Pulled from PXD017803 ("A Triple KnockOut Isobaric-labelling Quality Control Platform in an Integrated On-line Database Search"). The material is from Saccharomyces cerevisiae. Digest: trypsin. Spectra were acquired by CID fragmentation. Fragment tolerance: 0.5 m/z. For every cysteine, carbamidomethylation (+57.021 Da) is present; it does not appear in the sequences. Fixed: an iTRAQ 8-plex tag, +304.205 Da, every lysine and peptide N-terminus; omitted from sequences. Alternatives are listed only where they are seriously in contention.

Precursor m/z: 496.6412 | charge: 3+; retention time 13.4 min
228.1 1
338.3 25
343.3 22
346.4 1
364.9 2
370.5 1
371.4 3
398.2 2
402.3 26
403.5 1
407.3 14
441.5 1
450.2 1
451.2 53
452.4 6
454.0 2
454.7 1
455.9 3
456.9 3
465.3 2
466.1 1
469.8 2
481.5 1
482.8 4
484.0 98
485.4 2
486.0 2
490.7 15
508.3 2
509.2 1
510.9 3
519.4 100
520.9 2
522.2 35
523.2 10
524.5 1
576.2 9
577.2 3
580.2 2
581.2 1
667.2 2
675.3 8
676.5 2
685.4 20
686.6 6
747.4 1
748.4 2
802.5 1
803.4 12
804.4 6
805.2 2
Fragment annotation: 451.2 y1+ +K, 522.2 y2+ +A, 685.4 y3+ +Y, 343.3 y3++, 407.3 y4++ +Q, 576.2 b3+ +SLA, 675.3 b4+ +V, 338.3 b4++, 803.4 b5+ +Q, 402.3 b5++, 484.0 b6++ +Y, 519.4 b7++ +A, 490.7 p-H2O+++, 452.4 y1+ M+1, 523.2 y2+ M+1, 577.2 b3+ M+1, 676.5 b4+ M+1, 686.6 y3+ M+1, 804.4 b5+ M+1
Shortlist: {"SLAVQYAK": "99%"}
Formula: C54[13C]14H114N16[15N]2O18; Calculated mass: 1486.8969 Da; Error: +3.3 ppm; Intensity explained: 89%; Neutral mass: 1486.902 Da; Specificity: one end was not made by the enzyme